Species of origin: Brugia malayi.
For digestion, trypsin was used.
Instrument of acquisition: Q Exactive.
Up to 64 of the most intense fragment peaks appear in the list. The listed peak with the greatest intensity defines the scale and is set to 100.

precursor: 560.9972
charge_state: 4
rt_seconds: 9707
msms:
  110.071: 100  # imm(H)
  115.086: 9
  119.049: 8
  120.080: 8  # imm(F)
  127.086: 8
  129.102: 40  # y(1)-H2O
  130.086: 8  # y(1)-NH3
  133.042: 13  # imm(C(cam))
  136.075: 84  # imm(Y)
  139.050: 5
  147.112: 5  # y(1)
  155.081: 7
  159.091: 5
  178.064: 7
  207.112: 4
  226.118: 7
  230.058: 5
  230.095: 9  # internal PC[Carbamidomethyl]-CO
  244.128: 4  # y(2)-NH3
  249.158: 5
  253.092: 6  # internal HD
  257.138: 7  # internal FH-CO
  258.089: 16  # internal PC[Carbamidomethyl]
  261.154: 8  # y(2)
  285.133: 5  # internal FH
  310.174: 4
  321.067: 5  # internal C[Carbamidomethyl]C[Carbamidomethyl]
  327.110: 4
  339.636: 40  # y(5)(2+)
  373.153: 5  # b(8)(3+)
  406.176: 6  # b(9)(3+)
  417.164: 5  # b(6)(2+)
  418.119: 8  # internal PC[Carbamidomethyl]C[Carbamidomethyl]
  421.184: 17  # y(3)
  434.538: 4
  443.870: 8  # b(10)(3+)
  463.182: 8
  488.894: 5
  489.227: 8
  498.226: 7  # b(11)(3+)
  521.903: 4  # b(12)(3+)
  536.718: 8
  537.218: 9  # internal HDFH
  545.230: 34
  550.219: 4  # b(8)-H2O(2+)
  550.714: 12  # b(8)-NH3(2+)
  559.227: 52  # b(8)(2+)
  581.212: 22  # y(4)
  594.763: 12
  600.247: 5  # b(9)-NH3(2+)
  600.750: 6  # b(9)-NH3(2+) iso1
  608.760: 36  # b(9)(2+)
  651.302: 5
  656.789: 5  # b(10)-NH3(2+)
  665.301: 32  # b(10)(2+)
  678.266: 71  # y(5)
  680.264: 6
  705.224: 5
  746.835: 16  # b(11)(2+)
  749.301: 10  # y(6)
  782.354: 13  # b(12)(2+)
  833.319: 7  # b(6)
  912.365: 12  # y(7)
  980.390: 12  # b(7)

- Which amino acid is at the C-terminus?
  Lysine (K)

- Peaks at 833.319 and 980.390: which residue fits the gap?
  The difference is 147.071, which corresponds to phenylalanine (F), residue mass 147.068.

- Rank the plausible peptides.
  KYC[Carbamidomethyl]EHDFHVLYAPC[Carbamidomethyl]C[Carbamidomethyl]NK, 0.99